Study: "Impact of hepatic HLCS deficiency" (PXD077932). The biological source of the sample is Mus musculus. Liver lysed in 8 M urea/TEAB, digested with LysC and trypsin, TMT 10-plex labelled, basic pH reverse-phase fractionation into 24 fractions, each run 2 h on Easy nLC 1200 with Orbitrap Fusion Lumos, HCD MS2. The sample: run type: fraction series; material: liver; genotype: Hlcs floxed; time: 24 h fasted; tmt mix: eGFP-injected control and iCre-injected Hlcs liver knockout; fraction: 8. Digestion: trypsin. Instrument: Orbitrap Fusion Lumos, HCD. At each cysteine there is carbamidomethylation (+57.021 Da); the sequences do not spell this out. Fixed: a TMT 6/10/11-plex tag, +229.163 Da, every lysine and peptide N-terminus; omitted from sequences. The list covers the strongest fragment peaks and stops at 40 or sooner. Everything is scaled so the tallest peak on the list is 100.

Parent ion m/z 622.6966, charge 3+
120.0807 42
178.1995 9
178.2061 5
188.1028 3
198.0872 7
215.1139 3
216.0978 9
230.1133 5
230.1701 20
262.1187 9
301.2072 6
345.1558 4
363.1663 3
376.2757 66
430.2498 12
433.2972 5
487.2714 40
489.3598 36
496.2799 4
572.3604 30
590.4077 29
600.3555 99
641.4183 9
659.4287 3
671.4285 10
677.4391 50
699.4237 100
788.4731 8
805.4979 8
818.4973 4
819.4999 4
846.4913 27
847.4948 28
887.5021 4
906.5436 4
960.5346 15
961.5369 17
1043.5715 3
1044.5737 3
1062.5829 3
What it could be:
* AEGIVFNTQSTIK, probability 99%
Monoisotopic mass: 1865.0664 Da | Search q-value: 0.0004 | Source protein: Alpha-aminoadipic semialdehyde synthase, mitochondrial (Aass, Q99K67) | Position in protein: 913-925 | Organism: Mus musculus | Neutral mass: 1865.068 Da
Fragment annotation: 120.0807 = immonium F; 188.1028 = int. NT-CO; 198.0872 = int. NT-H2O; 216.0978 = int. NT; 230.1133 = int. TQ; 230.1701 = tag ion; 262.1187 = int. FN; 301.2072 = b1; 345.1558 = int. FNT-H2O; 363.1663 = int. FNT; 376.2757 = y1; 430.2498 = b2; 487.2714 = b3; 489.3598 = y2; 572.3604 = a4; 590.4077 = y3; 600.3555 = b4; 659.4287 = y4-H2O; 671.4285 = a5; 677.4391 = y4; 699.4237 = b5; 788.4731 = y5-NH3; 805.4979 = y5; 818.4973 = a6; 819.4999 = a6 isotope; 846.4913 = b6; 847.4948 = b6 isotope; 906.5436 = y6; 960.5346 = b7; 961.5369 = b7 isotope; 1043.5715 = b8-H2O; 1044.5737 = b8-H2O isotope